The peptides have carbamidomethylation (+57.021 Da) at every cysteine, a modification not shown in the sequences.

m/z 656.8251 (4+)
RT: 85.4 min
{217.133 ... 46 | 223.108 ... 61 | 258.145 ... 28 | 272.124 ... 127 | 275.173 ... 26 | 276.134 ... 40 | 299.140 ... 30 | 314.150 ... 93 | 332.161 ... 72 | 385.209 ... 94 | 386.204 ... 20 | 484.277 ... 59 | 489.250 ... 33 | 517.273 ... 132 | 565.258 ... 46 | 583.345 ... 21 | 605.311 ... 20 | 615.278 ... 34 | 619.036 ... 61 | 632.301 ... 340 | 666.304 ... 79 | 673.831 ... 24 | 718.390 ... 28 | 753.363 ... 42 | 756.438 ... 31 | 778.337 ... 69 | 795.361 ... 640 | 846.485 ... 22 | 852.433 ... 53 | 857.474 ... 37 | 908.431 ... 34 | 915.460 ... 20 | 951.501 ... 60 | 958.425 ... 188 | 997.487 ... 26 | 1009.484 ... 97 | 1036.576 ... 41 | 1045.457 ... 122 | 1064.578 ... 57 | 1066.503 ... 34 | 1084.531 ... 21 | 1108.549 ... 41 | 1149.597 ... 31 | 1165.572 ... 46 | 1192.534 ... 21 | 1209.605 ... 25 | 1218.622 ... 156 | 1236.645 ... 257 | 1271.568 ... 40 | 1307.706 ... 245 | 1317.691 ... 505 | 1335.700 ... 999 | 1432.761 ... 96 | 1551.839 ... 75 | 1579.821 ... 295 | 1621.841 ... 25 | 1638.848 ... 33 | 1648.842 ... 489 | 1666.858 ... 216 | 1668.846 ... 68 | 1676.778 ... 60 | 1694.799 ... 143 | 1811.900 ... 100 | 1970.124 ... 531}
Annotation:
258.145,y(2)-NH3
272.124,b(3)
275.173,y(2)
314.150,int PFS-H2O
332.161,int PFS
385.209,b(4)
386.204,y(3)-NH3
484.277,b(5)
517.273,y(4)
583.345,b(6)
615.278,y(5)-NH3
632.301,y(5)
778.337,y(6)-NH3
795.361,y(6)
915.460,b(17)++
958.425,y(7)
1045.457,y(8)
1149.597,b(11)
1192.534,y(9)
1218.622,b(12)-H2O
1236.645,b(12)
1271.568,y(10)-H2O
1307.706,a(13)
1317.691,b(13)-H2O
1335.700,b(13)
1432.761,b(14)
1551.839,a(15)
1579.821,b(15)
1648.842,b(16)-H2O
1666.858,b(16)
1811.900,b(17)-H2O
Match: N[+0.9840]GVIVVGHRESSVPFSYYDNQQK (almost certain)
Modifications: deamidation on N1
Calculated monoisotopic mass: 2623.2667 Da
Mass error: +1.8 ppm
Matched intensity: 74%
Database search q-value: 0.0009
Observed mass: 2623.271 Da
Order not fixed by the main ion series: N1-V3, G7-S11, N20-Q21, Q22-K23

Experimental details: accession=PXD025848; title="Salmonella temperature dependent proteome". Sample species: Salmonella enterica subsp. enterica serovar Typhimurium str. 14028S. Enzyme used for proteolysis: trypsin. The data come from Q Exactive.